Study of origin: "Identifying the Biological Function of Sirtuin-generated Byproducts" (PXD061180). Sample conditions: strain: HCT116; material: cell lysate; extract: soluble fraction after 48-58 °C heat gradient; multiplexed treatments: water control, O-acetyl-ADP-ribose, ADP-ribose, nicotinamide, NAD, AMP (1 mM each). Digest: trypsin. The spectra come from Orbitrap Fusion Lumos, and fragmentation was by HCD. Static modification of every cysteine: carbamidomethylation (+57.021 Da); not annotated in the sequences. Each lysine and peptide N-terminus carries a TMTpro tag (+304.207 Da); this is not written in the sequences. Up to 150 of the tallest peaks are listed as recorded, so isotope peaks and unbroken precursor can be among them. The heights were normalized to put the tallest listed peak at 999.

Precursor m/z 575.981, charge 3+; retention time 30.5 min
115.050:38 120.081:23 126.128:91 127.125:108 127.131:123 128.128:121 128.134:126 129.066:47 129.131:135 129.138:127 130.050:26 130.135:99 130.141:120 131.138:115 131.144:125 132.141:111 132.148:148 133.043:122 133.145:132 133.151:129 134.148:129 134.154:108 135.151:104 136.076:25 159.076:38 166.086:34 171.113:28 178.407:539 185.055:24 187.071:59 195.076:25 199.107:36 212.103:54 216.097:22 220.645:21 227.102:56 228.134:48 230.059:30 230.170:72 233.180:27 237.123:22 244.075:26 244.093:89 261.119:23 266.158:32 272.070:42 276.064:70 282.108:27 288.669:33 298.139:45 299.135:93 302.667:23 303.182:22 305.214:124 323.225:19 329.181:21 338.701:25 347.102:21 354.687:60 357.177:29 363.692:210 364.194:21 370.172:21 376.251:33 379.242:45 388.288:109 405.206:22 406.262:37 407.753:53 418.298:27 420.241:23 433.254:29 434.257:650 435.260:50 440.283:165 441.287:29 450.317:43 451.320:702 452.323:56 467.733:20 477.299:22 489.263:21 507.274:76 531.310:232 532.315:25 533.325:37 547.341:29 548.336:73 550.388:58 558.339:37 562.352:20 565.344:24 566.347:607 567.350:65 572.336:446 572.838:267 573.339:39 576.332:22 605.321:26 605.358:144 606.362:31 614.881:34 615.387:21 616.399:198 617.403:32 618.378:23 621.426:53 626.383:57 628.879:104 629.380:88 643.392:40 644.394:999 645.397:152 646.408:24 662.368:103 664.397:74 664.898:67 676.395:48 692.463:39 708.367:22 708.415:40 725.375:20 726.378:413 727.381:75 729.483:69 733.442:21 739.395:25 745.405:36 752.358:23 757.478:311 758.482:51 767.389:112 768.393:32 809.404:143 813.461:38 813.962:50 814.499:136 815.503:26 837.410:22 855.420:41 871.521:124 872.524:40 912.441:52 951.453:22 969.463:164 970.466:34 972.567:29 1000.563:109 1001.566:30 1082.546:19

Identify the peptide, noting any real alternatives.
{"EPLLGGECDK": "confident, 99%"}

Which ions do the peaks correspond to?
* 451.320 = y1
* 566.347 = y2
* 726.378 = y3
* 363.692 = y3^2
* 855.420 = y4
* 912.441 = y5
* 969.463 = y6
* 1082.546 = y7
* 434.257 = b1
* 531.310 = b2
* 644.394 = b3
* 757.478 = b4
* 814.499 = b5
* 871.521 = b6
* 1000.563 = b7
* 548.336 = y2-H2O
* 708.367 = y3-H2O
* 354.687 = y3-H2O^2
* 837.410 = y4-H2O
* 951.453 = y6-H2O
* 626.383 = b3-H2O
* 406.262 = a1
* 616.399 = a3
* 729.483 = a4
* 972.567 = a7
* 115.050 = int. GG
* 159.076 = int. GE-CO
* 171.113 = int. LG
* 187.071 = int. GE
* 228.134 = int. LGG
* 244.093 = int. GGE
* 276.064 = int. CD
* 347.102 = int. GEC
* 357.177 = int. LGGE
* 133.043 = imm. C(cam)
* 305.214 = tag ion
* 126.128 = reporter ion
* 127.125 = reporter ion
* 127.131 = reporter ion
* 128.128 = reporter ion
* 128.134 = reporter ion
* 129.131 = reporter ion
* 129.138 = reporter ion
* 130.135 = reporter ion
* 130.141 = reporter ion
* 131.138 = reporter ion
* 131.144 = reporter ion
* 132.141 = reporter ion
* 132.148 = reporter ion
* 133.145 = reporter ion
* 133.151 = reporter ion
* 134.148 = reporter ion
* 134.154 = reporter ion
* 135.151 = reporter ion
* 364.194 = y3^2 isotope
* 435.260 = b1 isotope
* 452.323 = y1 isotope
* 532.315 = b2 isotope
* 567.350 = y2 isotope
* 617.403 = a3 isotope
* 645.397 = b3 isotope
* 727.381 = y3 isotope
* 758.482 = b4 isotope
* 815.503 = b5 isotope
* 872.524 = b6 isotope
* 970.466 = y6 isotope
* 1001.566 = b7 isotope

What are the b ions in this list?
b1, b2, b3, b4, b5, b6 and b7.

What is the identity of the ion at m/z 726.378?
That's y3 at m/z 726.378, in other words the last 3 residues (CDK), charge 1+.

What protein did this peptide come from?
Zinc finger MYM-type protein 1 (ZMYM1, Q5SVZ6), residues 3 to 12.